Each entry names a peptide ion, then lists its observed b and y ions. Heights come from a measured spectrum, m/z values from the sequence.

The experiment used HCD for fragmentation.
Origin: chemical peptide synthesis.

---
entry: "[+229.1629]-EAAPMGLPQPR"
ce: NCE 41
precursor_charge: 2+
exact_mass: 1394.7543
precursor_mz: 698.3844
peakList:
- [175.119, 25, "y1+"]
- [272.172, 35, "y2+"]
- [359.213, 100, "b1+"]
- [430.250, 75, "b2+"]
- [497.283, 29, "y4+"]
- [501.287, 94, "b3+"]
- [667.389, 11, "y6+"]
- [729.380, 14, "b5+"]
- [786.402, 70, "b6+"]
- [798.429, 7, "y7+"]
- [895.482, 61, "y8+"]
- [899.486, 31, "b7+"]
- [966.519, 19, "y9+"]
- [1037.556, 33, "y10+"]

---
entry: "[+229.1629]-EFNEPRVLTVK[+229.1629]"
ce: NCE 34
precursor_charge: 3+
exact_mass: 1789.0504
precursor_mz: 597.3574
peakList:
- [359.213, 3, "b1+"]
- [376.276, 5, "y1+"]
- [475.344, 3, "y2+"]
- [501.764, 5, "b6++"]
- [506.281, 2, "b2+"]
- [521.353, 100, "y7++"]
- [576.392, 5, "y3+"]
- [620.324, 5, "b3+"]
- [689.476, 3, "y4+"]
- [716.430, 3, "y10++"]
- [749.367, 22, "b4+"]
- [788.544, 2, "y5+"]

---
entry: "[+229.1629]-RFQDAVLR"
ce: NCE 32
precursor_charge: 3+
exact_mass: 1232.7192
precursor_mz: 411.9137
peakList:
- [175.119, 100, "y1+"]
- [193.639, 6, "b1++"]
- [194.139, 2, "y3++"]
- [288.203, 23, "y2+"]
- [387.271, 20, "y3+"]
- [388.716, 46, "b4++"]
- [424.235, 30, "b5++"]
- [424.735, 11, "y7++"]
- [458.309, 41, "y4+"]
- [473.769, 28, "b6++"]
- [530.311, 18, "b7++"]
- [533.340, 12, "b2+"]
- [573.336, 23, "y5+"]
- [701.394, 5, "y6+"]
- [776.425, 4, "b4+"]
- [847.462, 8, "b5+"]
- [848.462, 11, "y7+"]
- [946.531, 7, "b6+"]

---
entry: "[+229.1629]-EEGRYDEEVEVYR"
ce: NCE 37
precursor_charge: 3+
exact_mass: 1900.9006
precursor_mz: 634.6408
peakList:
- [175.119, 49, "y1+"]
- [338.182, 10, "y2+"]
- [351.193, 18, "b4++"]
- [359.213, 13, "b1+"]
- [432.724, 2, "b5++"]
- [437.251, 27, "y3+"]
- [488.255, 18, "b2+"]
- [490.238, 72, "b6++"]
- [545.277, 7, "b3+"]
- [554.759, 14, "b7++"]
- [566.293, 24, "y4+"]
- [619.280, 39, "b8++"]
- [665.362, 28, "y5+"]
- [668.815, 23, "b9++"]
- [679.323, 2, "y10++"]
- [707.833, 27, "y11++"]
- [733.336, 100, "b10++"]
- [772.355, 14, "y12++"]
- [782.870, 22, "b11++"]
- [794.404, 21, "y6+"]
- [864.402, 13, "b12++"]
- [923.447, 40, "y7+"]
- [1038.474, 14, "y8+"]
- [1201.537, 12, "y9+"]
- [1237.553, 2, "b8+"]
- [1465.664, 6, "b10+"]
- [1564.733, 1, "b11+"]

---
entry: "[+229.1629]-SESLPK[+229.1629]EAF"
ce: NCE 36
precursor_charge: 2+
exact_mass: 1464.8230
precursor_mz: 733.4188
peakList:
- [317.202, 16, "b1+"]
- [446.245, 34, "b2+"]
- [533.277, 64, "b3+"]
- [550.839, 16, "b6++"]
- [615.361, 43, "b7++"]
- [646.361, 69, "b4+"]
- [650.879, 17, "b8++"]
- [723.424, 7, "y4+"]
- [743.414, 4, "b5+"]
- [820.477, 100, "y5+"]
- [933.561, 9, "y6+"]
- [1020.593, 13, "y7+"]
- [1149.635, 6, "y8+"]

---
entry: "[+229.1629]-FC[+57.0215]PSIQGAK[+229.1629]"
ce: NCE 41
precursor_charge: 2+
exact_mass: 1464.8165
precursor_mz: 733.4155
peakList:
- [376.276, 85, "y1+"]
- [377.239, 100, "b1+"]
- [447.313, 31, "y2+"]
- [504.334, 91, "y3+"]
- [537.269, 100, "b2+"]
- [632.393, 67, "y4+"]
- [634.322, 4, "b3+"]
- [721.354, 60, "b4+"]
- [745.477, 22, "y5+"]
- [832.509, 19, "y6+"]
- [834.438, 24, "b5+"]
- [929.562, 80, "y7+"]
- [962.497, 25, "b6+"]
- [1019.518, 16, "b7+"]
- [1089.592, 34, "y8+"]
- [1090.555, 16, "b8+"]

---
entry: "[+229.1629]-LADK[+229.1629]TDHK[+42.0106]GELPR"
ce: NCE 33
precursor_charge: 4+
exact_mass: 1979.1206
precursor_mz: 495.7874
peakList:
- [175.119, 4, "y1+"]
- [272.172, 7, "y2+"]
- [343.254, 2, "b1+"]
- [371.216, 13, "y6++"]
- [385.256, 11, "y3+"]
- [413.908, 8, "b7+++"]
- [439.746, 16, "y7++"]
- [443.792, 3, "b4++"]
- [470.610, 23, "b8+++"]
- [484.610, 6, "y10+++"]
- [489.617, 9, "b9+++"]
- [494.316, 5, "b5++"]
- [514.298, 6, "y4+"]
- [529.318, 9, "b3+"]
- [532.631, 13, "b10+++"]
- [551.829, 100, "b6++"]
- [570.326, 2, "b11+++"]
- [571.320, 83, "y5+"]
- [602.677, 3, "b12+++"]
- [620.359, 44, "b7++"]
- [741.425, 26, "y6+"]
- [878.484, 1, "y7+"]

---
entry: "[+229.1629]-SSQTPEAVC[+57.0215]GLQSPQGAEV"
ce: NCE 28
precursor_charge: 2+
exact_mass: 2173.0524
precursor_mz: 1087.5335
peakList:
- [503.246, 2, "y5+"]
- [532.293, 9, "b3+"]
- [600.299, 100, "y6+"]
- [633.341, 35, "b4+"]
- [687.331, 40, "y7+"]
- [815.389, 9, "y8+"]
- [859.436, 14, "b6+"]
- [930.473, 23, "b7+"]
- [985.495, 5, "y10+"]
- [1029.541, 58, "b8+"]
- [1145.526, 9, "y11+"]
- [1189.572, 19, "b9+"]
- [1246.594, 9, "b10+"]
- [1359.678, 30, "b11+"]
- [1487.736, 42, "b12+"]
- [1541.726, 2, "y15+"]
- [1574.768, 42, "b13+"]